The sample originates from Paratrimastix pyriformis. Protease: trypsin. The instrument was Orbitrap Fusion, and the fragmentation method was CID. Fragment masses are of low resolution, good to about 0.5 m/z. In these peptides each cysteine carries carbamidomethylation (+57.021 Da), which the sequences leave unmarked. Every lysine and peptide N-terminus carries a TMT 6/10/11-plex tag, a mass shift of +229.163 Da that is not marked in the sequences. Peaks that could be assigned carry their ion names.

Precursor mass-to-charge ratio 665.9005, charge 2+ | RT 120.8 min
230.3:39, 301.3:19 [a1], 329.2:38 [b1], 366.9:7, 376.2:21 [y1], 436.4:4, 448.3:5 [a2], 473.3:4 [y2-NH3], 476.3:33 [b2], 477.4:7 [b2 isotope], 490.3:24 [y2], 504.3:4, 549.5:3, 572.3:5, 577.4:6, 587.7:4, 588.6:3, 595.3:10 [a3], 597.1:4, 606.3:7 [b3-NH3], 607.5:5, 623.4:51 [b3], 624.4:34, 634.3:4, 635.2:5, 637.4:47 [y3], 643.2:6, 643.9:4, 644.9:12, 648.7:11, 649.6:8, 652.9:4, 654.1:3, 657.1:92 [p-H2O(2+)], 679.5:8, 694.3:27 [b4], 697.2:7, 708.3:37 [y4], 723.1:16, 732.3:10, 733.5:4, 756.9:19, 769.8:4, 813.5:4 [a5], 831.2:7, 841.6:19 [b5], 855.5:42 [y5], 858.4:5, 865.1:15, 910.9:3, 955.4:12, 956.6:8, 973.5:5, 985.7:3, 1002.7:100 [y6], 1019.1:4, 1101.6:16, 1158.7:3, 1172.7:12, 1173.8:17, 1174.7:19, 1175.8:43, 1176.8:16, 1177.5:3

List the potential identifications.
VFFAFNK
Confidence in the match: almost certain, 99%
Lower-ranked matches: nothing close

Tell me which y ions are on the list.
y1, y2, y3, y4, y5 and y6.

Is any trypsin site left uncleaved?
The peptide contains none.

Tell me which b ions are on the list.
b1, b2, b3, b4 and b5.

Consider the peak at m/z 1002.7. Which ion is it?
m/z 1002.7 is y6: the last 6 residues (FFAFNK), charge 1+.